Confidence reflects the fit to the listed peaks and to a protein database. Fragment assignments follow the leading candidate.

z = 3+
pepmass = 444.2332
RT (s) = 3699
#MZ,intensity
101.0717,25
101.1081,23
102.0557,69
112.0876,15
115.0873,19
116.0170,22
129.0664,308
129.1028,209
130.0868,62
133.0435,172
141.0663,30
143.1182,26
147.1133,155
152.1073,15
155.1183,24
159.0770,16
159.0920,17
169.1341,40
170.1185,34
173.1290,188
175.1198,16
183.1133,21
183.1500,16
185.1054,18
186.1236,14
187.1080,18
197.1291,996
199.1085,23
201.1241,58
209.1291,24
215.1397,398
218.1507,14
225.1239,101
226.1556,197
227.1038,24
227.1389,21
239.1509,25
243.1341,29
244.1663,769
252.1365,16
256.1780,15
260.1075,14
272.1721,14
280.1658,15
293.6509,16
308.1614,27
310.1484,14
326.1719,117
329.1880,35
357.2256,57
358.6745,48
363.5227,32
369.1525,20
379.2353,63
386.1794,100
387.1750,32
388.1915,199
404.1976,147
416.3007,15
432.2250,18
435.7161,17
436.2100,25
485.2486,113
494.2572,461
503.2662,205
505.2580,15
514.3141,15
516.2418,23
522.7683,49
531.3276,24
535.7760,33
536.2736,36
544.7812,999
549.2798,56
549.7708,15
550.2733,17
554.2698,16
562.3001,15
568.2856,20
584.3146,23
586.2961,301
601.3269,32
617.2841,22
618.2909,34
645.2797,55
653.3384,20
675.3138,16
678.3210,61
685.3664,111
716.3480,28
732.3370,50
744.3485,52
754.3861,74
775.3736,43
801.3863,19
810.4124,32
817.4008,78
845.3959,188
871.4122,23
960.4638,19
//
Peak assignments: imm K (101.1081), a1 (102.0557), imm R-NH3 (112.0876), y1-H2O (129.1028), y1-NH3 (130.0868), imm C(cam) (133.0435), y1 (147.1133), internal TV-CO (173.1290), internal TV-H2O (183.1133), internal TV (201.1241), a2 (215.1397), b2-H2O (225.1239), y2-H2O (226.1556), y2-NH3 (227.1389), b2 (243.1341), y2 (244.1663), y4++ (252.1365), internal VR (256.1780), internal VC[Carbamidomethyl] (260.1075), b3-H2O (326.1719), internal TVR (357.2256), y10+++ (363.5227), internal RGGD (386.1794), y3-NH3 (387.1750), y3 (404.1976), y8-H2O++ (435.7161), y8-NH3++ (436.2100), y9-H2O++ (485.2486), y9++ (494.2572), y4 (503.2662), y10-H2O++ (535.7760), y10-NH3++ (536.2736), y10++ (544.7812), y11++ (601.3269), y5 (618.2909), y6 (675.3138), y7 (732.3370), b8-H2O (810.4124), y8-NH3 (871.4122)
Peptide: EITVRGGDVC[Carbamidomethyl]PK
Match probability: 99%
Other contenders: none in contention
Precursor mass error: +5.0 ppm; Explained intensity: 59%; Bond coverage: 10 of 11; Observed mass: 1329.678 Da; Residues the ladder does not order: V4-R5

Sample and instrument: Species: Homo sapiens. Recorded for this sample: material: colorectal tissue, microdissected cells (FFPE); clinical group: cancer. Proteolytic enzyme: trypsin. Fragmentation was done with HCD.